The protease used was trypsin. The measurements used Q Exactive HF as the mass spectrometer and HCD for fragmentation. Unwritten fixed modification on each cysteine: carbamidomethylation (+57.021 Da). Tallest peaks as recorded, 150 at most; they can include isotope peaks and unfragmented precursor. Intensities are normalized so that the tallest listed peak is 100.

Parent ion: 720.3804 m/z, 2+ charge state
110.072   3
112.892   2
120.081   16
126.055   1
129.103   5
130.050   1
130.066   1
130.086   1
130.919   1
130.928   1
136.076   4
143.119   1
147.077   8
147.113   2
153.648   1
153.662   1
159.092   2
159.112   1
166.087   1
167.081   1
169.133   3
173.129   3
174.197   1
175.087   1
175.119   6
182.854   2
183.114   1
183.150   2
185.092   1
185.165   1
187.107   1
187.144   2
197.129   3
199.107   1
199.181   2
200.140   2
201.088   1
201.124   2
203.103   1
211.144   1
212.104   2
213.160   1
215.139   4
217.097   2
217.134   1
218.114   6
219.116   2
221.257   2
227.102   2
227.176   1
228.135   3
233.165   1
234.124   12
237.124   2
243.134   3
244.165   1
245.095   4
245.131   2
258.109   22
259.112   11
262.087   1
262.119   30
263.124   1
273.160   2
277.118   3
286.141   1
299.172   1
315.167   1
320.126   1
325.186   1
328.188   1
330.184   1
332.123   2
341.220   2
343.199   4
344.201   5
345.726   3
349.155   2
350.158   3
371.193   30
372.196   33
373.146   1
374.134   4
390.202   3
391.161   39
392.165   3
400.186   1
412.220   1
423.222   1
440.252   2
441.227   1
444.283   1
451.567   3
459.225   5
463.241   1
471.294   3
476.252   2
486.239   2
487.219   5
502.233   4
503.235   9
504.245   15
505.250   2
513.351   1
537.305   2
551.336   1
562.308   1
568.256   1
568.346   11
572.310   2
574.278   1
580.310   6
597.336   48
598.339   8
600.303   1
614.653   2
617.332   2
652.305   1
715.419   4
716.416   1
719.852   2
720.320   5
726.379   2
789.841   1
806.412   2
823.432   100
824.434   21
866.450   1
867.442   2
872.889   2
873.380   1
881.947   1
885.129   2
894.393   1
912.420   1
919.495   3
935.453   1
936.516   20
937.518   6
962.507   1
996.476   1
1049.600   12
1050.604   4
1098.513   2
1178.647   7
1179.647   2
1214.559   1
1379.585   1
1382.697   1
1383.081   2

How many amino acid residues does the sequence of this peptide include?
It contains 12 residues.

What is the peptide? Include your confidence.
NFELLPEPPVER
Match confidence: 99%
Next best: none

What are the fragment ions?
120.081: immonium F, 169.133: internal PV-CO, 175.119: y1, 183.150: internal LP-CO, 197.129: internal PV, 199.107: internal PE-CO, 199.181: internal LL-CO, 211.144: internal LP, 215.139: internal EL-CO, 227.102: internal PE, 227.176: internal LL, 234.124: a2, 243.134: internal EL, 245.095: b2-NH3, 262.119: b2, 263.124: b2 iso1, 277.118: internal FE, 374.134: b3-NH3, 390.202: internal FEL, 391.161: b3, 392.165: b3 iso1, 412.220: y7(2+), 423.222: internal EPPV, 476.252: a4, 486.239: b4-H2O, 487.219: b4-NH3, 504.245: b4, 505.250: b4 iso1, 580.310: y5-NH3, 597.336: y5, 598.339: y5 iso1, 600.303: b5-NH3, 617.332: b5, 726.379: y6, 806.412: y7-NH3, 823.432: y7, 824.434: y7 iso1, 919.495: y8-NH3, 936.516: y8, 937.518: y8 iso1, 1049.600: y9, 1050.604: y9 iso1, 1178.647: y10, 1179.647: y10 iso1

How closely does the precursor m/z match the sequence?
By calculation the m/z is 720.3801, which means an error of +0.4 ppm.